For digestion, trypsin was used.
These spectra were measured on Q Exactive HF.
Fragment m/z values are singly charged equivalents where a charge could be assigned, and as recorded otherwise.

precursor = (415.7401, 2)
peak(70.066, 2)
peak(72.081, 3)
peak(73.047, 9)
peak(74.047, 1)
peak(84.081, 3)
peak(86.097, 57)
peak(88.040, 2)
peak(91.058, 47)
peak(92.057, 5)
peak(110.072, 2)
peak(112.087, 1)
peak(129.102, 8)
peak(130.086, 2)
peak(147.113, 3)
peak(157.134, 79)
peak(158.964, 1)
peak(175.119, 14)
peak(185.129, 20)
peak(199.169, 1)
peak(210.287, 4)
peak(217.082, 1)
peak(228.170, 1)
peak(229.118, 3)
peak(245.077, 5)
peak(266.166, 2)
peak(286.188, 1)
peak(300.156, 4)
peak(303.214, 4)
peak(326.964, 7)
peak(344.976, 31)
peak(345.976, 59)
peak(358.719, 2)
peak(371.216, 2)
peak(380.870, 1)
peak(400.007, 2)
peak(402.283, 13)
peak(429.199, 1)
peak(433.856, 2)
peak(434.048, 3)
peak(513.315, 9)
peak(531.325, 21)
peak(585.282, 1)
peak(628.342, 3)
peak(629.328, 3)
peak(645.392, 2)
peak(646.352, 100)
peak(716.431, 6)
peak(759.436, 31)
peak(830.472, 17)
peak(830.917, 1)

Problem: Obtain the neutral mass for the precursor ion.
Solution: Computed: 829.466 Da. Method: (m/z − 1.00728) × 2.

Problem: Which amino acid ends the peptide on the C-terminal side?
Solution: R = arginine.

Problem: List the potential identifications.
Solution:
1. ALDEVKR (confidence 0.99)

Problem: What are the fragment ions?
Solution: 72.081: imm V, 84.081: imm K-NH3, 86.097: imm L/I, 88.040: imm D, 112.087: imm R-NH3, 157.134: a2, 175.119: y1, 185.129: b2, 217.082: int(DE-CO), 228.170: int(VK), 229.118: int(LD), 245.077: int(DE), 266.166: y4^2+, 286.188: y2-NH3, 300.156: b3, 303.214: y2, 371.216: y6-H2O^2+, 402.283: y3, 429.199: b4, 513.315: y4-H2O, 531.325: y4, 628.342: y5-H2O, 629.328: y5-NH3, 646.352: y5, 759.436: y6, 830.472: p

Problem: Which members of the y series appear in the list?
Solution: y1, y2, y3, y4, y5 and y6.

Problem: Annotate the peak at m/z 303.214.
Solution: At m/z 303.214: y2, corresponding to the last 2 residues (KR), charge 1+.

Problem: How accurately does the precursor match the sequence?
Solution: Theory gives m/z 415.7402; the error is then -0.1 ppm.

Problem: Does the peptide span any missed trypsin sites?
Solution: 1, on the C-terminal side of K6.